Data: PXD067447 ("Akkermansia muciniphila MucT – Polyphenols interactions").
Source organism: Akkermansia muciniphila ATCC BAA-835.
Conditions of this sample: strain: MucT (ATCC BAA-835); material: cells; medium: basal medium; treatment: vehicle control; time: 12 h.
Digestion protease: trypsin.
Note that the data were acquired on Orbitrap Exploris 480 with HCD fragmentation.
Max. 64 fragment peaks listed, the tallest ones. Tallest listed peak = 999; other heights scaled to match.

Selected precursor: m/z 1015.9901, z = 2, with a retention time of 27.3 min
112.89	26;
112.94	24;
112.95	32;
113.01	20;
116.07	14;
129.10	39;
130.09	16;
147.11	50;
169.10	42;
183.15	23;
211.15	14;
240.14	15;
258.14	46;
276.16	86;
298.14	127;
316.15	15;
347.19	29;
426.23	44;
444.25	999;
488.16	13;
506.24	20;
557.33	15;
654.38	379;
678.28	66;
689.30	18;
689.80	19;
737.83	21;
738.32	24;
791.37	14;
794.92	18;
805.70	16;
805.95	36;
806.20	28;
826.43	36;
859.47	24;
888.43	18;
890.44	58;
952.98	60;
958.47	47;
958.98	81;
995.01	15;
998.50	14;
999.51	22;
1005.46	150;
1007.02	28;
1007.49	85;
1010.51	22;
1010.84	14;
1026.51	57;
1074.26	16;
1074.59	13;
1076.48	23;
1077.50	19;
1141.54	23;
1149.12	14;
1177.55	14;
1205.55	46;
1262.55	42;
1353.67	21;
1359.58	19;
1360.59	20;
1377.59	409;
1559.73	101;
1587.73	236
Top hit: DFSRGDLVDAEGDPIPAEK - very strong, 99%
Mods: none | Elemental formula: C87H135N23O33 | Mass error: +3.1 ppm | Matched intensity: 86% | Cleavages seen: 14 of 18 | From protein: Phosphoglucomutase/phosphomannomutase alpha/beta/alpha domain I (Amuc_0155, B2ULV5) | Location: 570-588
Marked peaks: 444.25 [y4], 1377.59 [b13], 654.38 [y6], 1587.73 [b15], 1005.46 [b9], 298.14 [internal PAE], 1559.73 [a15], 276.16 [y2], 1007.49 [prec-NH3^2], 958.98 [y18^2 13C], 678.28 [b6], 890.44 [b8], 1026.51 [y10], 147.11 [y1], 958.47 [y18^2], 258.14 [y2-H2O], 1205.55 [b11], 426.23 [y4-H2O], 1262.55 [b12], 169.10 [internal PA], 129.10 [y1-H2O], 826.43 [y8], 347.19 [y3], 183.15 [internal PI-CO], 1141.54 [y11], 737.83 [b14^2], 1353.67 [y13], 1360.59 [b13-H2O 13C], 506.24 [b4], 689.80 [b13^2 13C], 1359.58 [b13-H2O], 689.30 [b13^2], 130.09 [y1-NH3], 557.33 [y5], 791.37 [b7], 1177.55 [a11], 211.15 [internal PI]